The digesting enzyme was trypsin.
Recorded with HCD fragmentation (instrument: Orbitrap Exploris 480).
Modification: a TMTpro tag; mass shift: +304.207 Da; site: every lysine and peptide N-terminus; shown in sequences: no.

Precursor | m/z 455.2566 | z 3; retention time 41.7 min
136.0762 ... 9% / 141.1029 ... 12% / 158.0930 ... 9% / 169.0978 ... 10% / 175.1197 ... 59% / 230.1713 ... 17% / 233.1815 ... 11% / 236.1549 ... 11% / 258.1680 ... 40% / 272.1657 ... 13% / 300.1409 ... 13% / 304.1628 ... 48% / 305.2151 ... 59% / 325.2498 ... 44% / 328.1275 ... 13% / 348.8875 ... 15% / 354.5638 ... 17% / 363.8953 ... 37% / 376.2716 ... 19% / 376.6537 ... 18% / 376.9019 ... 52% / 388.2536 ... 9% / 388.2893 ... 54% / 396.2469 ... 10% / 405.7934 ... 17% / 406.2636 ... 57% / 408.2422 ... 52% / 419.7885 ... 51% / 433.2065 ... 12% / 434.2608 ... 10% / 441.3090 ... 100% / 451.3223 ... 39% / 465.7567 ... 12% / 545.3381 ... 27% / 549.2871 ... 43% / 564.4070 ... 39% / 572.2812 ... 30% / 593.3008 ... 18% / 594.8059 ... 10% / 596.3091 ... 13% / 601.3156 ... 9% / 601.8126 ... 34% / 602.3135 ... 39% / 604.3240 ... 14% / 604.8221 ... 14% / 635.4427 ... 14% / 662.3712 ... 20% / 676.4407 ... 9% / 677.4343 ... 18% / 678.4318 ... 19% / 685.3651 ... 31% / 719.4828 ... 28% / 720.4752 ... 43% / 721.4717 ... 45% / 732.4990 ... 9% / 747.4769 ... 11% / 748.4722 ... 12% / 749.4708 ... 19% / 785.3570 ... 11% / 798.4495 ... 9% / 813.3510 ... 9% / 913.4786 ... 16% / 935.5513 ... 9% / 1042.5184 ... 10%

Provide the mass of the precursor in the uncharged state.
Multiplying (m/z − 1.00728) by 3 gives a neutral mass of 1362.748 Da.

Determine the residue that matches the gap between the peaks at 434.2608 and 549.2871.
Gap 115.0263: aspartate (D), residue mass 115.0269.

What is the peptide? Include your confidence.
EDLIREER
How sure: high, 99%

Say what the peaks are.
175.1197 → y(1)
304.1628 → y(2)
433.2065 → y(3)
408.2422 → y(6)++
465.7567 → y(7)++
434.2608 → b(1)
549.2871 → b(2)
662.3712 → b(3)
158.0930 → y(1)-NH3
572.2812 → y(4)-NH3
685.3651 → y(5)-NH3
798.4495 → y(6)-NH3
913.4786 → y(7)-NH3
406.2636 → a(1)
305.2151 → cleaved tag

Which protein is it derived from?
U5 small nuclear ribonucleoprotein 200 kDa helicase (Snrnp200, Q6P4T2), residues 369 to 376.